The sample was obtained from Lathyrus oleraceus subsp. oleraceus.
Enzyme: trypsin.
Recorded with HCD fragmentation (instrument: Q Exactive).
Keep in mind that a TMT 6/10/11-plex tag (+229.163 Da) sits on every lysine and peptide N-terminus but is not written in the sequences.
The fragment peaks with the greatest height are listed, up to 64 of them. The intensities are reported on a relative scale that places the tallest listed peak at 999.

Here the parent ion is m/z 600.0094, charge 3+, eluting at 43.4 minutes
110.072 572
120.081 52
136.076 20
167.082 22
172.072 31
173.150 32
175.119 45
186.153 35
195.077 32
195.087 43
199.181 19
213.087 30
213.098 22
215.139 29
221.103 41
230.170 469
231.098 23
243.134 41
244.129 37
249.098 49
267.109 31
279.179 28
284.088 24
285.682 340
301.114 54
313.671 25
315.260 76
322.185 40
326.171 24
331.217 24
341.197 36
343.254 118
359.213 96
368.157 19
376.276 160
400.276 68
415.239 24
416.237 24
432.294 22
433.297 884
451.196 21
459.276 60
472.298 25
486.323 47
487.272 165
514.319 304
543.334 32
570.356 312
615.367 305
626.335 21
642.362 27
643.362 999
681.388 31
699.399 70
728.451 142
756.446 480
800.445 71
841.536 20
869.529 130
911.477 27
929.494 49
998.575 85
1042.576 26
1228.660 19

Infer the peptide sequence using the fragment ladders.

The neutral mass is 1797.006 Da for the 3+ precursor at m/z 600.0094.

From a start of water plus a proton (19.018), the y ions read from the C-terminal end:
y1 376.276: +357.258 = K(+229.16)
y2 433.297: +57.021 = G
y3 570.356: +137.059 = H
y4 699.399: +129.043 = E
y5 800.445: +101.046 = T
y6 929.494: +129.049 = E
y7 1042.576: +113.082 = L/I
Remainder from the last y ion to MH+: 755.44 = an unresolved gap

Beginning at a proton (1.007), read the b ions from the N-terminus:
b1 343.254: +342.247 = L/I with the terminal +229.16
b2 400.276: +57.022 = G
b3 514.319: +114.043 = N
b4 643.362: +129.043 = E
b5 756.446: +113.084 = L/I
b6 869.529: +113.083 = L/I
b7 998.575: +129.046 = E
b9 1228.660: +230.085 = a gap that could be E + T
The gap from the last b ion to the whole peptide (MH+, less water) is 551.34, which corresponds to an unresolved gap

So the match is IGNEIIETEHGK, and its mass works out to 1797.004 Da. These steps cannot tell L from I.

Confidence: firm, 99%
Matched peaks: 110.072 is H immonium, 172.072 is int(GN), 195.087 is int(HG), 213.087 is int(ET-H2O), 215.139 is int(EI-CO), 230.170 is tag ion, 231.098 is int(ET), 243.134 is int(EI), 249.098 is int(EH-H2O), 267.109 is int(EH), 285.682 is y3(2+), 301.114 is int(GNE), 315.260 is a1, 341.197 is y4-H2O(2+), 343.254 is b1, 368.157 is int(TEH), 376.276 is y1, 400.276 is b2, 433.297 is y2, 486.323 is a3, 514.319 is b3, 570.356 is y3, 615.367 is a4, 626.335 is b4-NH3, 643.362 is b4, 681.388 is y4-H2O, 699.399 is y4, 728.451 is a5, 756.446 is b5, 800.445 is y5, 841.536 is a6, 869.529 is b6, 911.477 is y6-H2O, 929.494 is y6, 998.575 is b7, 1042.576 is y7, 1228.660 is b9